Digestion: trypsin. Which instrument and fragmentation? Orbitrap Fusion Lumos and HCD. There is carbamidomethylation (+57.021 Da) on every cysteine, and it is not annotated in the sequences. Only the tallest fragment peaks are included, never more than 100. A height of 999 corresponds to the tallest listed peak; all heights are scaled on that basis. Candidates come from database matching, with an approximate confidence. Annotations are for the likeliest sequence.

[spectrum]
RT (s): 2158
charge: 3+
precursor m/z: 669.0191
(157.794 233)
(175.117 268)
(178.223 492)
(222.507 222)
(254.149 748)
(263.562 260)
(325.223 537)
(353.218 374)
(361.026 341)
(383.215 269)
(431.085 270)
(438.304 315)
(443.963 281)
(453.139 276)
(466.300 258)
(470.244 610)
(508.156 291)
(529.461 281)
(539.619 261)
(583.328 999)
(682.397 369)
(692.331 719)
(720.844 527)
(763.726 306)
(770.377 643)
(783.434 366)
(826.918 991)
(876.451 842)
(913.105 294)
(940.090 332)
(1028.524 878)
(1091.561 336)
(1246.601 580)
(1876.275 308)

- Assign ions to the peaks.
  y1 +R 175.12; y3 +HA 383.22; y4 +S 470.24; y5 +L 583.33; y6 +V 682.40; y10 1028.52; y12 +SM 1246.60; y13 2+ +H 692.33; y14 2+ +G 720.84; y15 2+ +V 770.38; y16 2+ +L 826.92; y17 2+ +V 876.45; b3 +GPV 254.15; b4 +V 353.22; b5 +L 466.30; b12 1091.56; a4 325.22; a5 438.30

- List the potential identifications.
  {"GPVVLVGHSMGGMTVLSHAR": "very strong"}

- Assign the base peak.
  m/z 583.328 represents y5, namely the last 5 residues (LSHAR), charge 1+.

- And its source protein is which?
  Alpha/beta hydrolase fold protein (MSMEI_1538, I7G4B5), residues 145 to 164; the same sequence is also encoded elsewhere (other genes: 1).